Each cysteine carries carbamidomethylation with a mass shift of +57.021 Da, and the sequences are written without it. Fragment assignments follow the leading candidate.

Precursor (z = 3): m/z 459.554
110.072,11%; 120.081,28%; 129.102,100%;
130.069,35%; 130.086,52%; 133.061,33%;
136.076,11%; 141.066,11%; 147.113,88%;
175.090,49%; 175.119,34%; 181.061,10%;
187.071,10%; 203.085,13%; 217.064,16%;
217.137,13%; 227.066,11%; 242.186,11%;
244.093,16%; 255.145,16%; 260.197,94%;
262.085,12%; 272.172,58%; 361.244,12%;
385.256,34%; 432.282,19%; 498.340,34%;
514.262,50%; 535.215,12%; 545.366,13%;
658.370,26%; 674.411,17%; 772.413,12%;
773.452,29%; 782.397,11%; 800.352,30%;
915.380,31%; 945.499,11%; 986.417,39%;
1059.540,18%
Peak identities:
- y1+ +K, 147.113
- y2+ +L, 260.197
- y6+, 773.452
- y8+ +GD, 945.499
- y9+ +N, 1059.540
- b2+ +MA, 203.085
- y1-H2O+, 129.102
- y1-NH3+, 130.086
- y2-H2O+, 242.186
- a2+, 175.090
- internal DLRE, 514.262
Candidate: MADNGDLREDLK
Confidence in the match: 99%
Competing matches: none in contention
Monoisotopic mass: 1375.6402 Da; Share of listed intensity explained: 46%; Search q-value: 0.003; Protein: Eukaryotic translation initiation factor 5A (eIF-5A, P62925); Residues: 105-116; Species: Spodoptera frugiperda; Precursor neutral mass: 1375.640 Da; Peptide ends: one end was not made by the enzyme; Residues whose order the peaks leave open: M1-A2, G5-D6, L7-D10

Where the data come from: Organisms in this study: Spodoptera frugiperda and Trichoplusia ni. Sample conditions: strain: Sf21; material: cells; extract: tryptic peptides, high pH reversed-phase prefractionated; method: MaxQuant Andromeda peak list, HCD FTMS. The protein sample was treated with trypsin for digestion. The software merged each recognised isotope cluster into one peak at charge 1.